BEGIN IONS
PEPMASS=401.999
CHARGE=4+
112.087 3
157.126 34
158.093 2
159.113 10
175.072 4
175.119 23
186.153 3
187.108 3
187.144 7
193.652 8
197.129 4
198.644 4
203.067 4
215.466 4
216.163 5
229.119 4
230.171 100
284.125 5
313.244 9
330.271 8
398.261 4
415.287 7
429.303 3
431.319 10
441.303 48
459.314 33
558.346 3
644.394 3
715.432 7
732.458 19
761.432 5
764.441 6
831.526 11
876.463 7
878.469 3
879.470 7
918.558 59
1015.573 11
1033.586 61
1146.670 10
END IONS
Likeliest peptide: (tmt)-KTLDSVAK(tmt)ER
Conf.: very likely, 95%
Mods: a TMT 6/10/11-plex tag on the N-terminus and a TMT 6/10/11-plex tag on K8
Formula: C64[13C]8H127N17[15N]2O21
Calculated mass: 1603.9663 Da
Cleavages seen: 6 of 9
Protein match: Prelamin-A/C (LMNA, P02545)
Protein positions: 90-99
Precursor neutral mass: 1603.967 Da
Fragment annotation:
mz,ion
112.09,imm(R-NH3)
158.09,y1-NH3
159.11,SV-CO internal
175.07,DS-CO internal
175.12,y1
187.11,SV internal
203.07,DS internal
229.12,LD internal
230.17,whole tag
330.27,a1
429.30,AK(tmt) internal
431.32,a2
441.30,b2-H2O
459.31,b2
558.35,AK(tmt)E internal
644.39,y3-NH3
715.43,y4-NH3
732.46,y4
831.53,y5
918.56,y6
1015.57,y7-H2O
1033.59,y7
1146.67,y8

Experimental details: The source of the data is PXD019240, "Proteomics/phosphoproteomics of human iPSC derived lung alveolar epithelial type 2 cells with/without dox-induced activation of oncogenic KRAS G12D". The origin of the sample is Homo sapiens. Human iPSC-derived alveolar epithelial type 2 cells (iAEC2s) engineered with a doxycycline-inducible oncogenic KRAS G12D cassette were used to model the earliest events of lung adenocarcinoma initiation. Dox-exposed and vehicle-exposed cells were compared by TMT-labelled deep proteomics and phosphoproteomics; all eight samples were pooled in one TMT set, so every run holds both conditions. Sample conditions: strain: iPSC line with NKX2-1 GFP and SFTPC tdTomato reporters; material: iPSC-derived alveolar epithelial type 2 cells; genotype: doxycycline-inducible KRAS G12D in AAVS1; extract: whole proteome; tmt mix: doxycycline vs vehicle. Digestion: trypsin. The spectra were recorded on Q Exactive HF-X. Note that fragments of known charge are reported as if singly charged.